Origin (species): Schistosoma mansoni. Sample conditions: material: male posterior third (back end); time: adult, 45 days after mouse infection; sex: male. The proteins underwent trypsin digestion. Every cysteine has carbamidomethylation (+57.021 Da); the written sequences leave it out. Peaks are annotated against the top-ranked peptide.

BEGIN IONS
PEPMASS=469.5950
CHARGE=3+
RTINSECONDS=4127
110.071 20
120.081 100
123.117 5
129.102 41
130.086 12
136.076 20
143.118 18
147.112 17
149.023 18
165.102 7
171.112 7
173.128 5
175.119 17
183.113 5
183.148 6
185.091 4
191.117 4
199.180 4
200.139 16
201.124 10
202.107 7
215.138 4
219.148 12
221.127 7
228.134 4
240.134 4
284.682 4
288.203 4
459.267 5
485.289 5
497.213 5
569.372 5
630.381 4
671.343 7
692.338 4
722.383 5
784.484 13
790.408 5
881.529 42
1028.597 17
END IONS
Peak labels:
120.081: immonium F
129.102: y1-H2O
130.086: y1-NH3
147.112: y1
219.148: a2
Candidates, best first:
  FVEKPIEFVGNK | low
Measured neutral mass: 1405.763 Da